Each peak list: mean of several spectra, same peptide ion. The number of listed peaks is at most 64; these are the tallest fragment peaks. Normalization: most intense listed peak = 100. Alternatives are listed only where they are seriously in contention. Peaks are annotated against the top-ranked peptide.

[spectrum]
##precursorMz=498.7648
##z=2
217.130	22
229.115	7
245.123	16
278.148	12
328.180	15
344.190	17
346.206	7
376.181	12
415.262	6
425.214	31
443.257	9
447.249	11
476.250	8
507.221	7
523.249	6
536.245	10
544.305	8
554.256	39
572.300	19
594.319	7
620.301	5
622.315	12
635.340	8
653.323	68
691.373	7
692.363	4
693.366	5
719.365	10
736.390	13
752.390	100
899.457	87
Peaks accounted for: y2 at 278.148; y3 at 425.214; y4 at 554.256; y5 at 653.323; y6 at 752.390; y7 at 899.457; b2 at 245.123; b3 at 344.190; b4 at 443.257; b5 at 572.300; b6 at 719.365; y4-H2O at 536.245; a2 at 217.130; a4 at 415.262; a5 at 544.305; a6 at 691.373; internal-VE at 229.115; internal-VVE at 328.180; internal-FVV at 346.206; internal-VEF at 376.181; internal-VEFM at 507.221
Interpretation: PFVVEFMK
Estimated confidence: very high, 99%
PTMs: none
Monoisotopic mass: 995.5150 Da
Cleavages seen: 6 of 7

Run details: Sample source (organism): Zea mays. Acquired with CID fragmentation.